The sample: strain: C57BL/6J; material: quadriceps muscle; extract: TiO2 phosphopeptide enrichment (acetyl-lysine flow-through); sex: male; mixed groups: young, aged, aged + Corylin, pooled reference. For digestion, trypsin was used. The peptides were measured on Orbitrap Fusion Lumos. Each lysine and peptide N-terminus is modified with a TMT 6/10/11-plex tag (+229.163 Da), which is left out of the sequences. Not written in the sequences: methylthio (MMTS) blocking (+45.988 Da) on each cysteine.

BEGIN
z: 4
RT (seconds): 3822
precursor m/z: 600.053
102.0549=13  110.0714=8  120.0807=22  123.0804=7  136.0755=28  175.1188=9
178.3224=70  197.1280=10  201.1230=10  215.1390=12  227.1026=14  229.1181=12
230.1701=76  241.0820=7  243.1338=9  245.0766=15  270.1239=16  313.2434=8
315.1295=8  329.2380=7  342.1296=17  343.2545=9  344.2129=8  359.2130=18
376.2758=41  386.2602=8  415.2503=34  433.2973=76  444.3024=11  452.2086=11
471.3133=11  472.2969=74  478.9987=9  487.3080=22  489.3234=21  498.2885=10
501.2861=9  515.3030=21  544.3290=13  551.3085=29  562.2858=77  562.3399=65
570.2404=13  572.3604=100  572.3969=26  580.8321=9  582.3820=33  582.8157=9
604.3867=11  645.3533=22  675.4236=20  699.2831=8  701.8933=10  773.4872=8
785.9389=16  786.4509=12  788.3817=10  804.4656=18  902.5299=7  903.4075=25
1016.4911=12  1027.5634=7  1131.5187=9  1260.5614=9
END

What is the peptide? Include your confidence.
{"NAM(ox)PEDIDEYAVEIEGK": "very strong, 99%"}

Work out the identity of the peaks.
mz,ion
102.0549,immonium E
136.0755,immonium Y
230.1701,cleaved tag
342.1296,internal PED
344.2129,b1
376.2758,y1
415.2503,b2
433.2973,y2
498.2885,b3-CH4SO
544.3290,y3-H2O
562.2858,b3
562.3399,y3
570.2404,internal PEDID
675.4236,y4
699.2831,internal PEDIDE
786.4509,y5-H2O
788.3817,b5
804.4656,y5
903.4075,b6
1016.4911,b7
1131.5187,b8
1260.5614,b9

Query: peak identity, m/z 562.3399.
The ion observed at m/z 562.3399 is y3. It represents the last 3 residues (EGK), charge 1+.

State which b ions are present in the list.
b1, b2, b3, b5, b6, b7, b8 and b9.